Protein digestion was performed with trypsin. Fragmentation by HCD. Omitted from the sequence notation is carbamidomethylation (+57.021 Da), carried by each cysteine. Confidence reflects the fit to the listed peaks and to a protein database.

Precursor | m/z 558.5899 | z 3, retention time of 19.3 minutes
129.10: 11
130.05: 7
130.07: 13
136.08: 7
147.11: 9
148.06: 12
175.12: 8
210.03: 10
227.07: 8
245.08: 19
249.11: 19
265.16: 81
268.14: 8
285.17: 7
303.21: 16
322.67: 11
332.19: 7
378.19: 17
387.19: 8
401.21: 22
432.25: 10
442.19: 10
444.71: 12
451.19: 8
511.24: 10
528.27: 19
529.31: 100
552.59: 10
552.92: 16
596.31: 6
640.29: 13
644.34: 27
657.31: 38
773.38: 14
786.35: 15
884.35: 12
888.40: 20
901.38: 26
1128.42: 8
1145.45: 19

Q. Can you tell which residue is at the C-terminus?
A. Lysine, symbol K.

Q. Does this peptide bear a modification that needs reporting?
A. No, none.

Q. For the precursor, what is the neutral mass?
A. 1672.748 Da. Working: subtract the proton mass 1.00728 from the m/z, then multiply by 3.

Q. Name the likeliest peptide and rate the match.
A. QRGWEEDEDPERK 0.99

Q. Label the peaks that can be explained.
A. 147.11 y1 +K | 303.21 y2 +R | 432.25 y3 +E | 529.31 y4 +P | 265.16 y4²⁺ | 644.34 y5 +D | 322.67 y5²⁺ | 773.38 y6 +E | 387.19 y6²⁺ | 888.40 y7 +D | 444.71 y7²⁺ | 285.17 b2 +QR | 528.27 b4 +GW | 657.31 b5 +E | 786.35 b6 +E | 901.38 b7 +D | 451.19 b7²⁺ | 1145.45 b9 +ED | 129.10 y1-H2O | 378.19 y6-H2O²⁺ | 268.14 b2-NH3 | 511.24 b4-NH3 | 640.29 b5-NH3 | 884.35 b7-NH3 | 442.19 b7-H2O²⁺ | 1128.42 b9-NH3 | 552.59 precursor-H2O³⁺ | 227.07 internal-ED-H2O | 245.08 internal-ED | 552.92 precursor-H2O³⁺+i

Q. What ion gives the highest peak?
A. m/z 529.31 is labelled y4, which refers to the last 4 residues (PERK), charge 1+.